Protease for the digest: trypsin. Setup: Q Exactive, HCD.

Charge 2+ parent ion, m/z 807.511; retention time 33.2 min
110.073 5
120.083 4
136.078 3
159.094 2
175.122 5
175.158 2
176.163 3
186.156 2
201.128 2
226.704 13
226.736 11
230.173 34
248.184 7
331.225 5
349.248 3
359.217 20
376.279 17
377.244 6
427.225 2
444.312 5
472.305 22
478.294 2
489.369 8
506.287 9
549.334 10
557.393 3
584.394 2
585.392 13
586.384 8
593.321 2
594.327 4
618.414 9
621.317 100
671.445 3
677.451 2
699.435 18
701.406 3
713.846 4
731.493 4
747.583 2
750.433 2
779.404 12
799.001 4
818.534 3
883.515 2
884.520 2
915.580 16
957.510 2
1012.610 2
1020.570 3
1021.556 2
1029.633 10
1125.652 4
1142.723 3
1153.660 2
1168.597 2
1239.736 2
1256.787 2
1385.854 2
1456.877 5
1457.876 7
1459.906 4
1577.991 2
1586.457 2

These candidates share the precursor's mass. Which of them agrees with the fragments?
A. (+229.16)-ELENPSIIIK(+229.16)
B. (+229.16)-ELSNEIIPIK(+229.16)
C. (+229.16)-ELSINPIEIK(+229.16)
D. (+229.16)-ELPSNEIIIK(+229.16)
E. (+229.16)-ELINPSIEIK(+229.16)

Answer: E
Matching b and y ions: 6 for A, 6 for B, 9 for C, 6 for D and 14 for E.

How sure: 0.99
Peak assignments:
230.17,tag ion
331.23,a1
359.22,b1
376.28,y1
427.23,int(PSIE)
444.31,a2
472.31,b2
489.37,y2
557.39,a3
585.39,b3
618.41,y3
671.45,a4
699.44,b4
731.49,y4
799.00,parent-17^2+
818.53,y5
883.52,b6
884.52,b6 13C
915.58,y6
1012.61,y7-17
1029.63,y7
1125.65,b8
1142.72,y8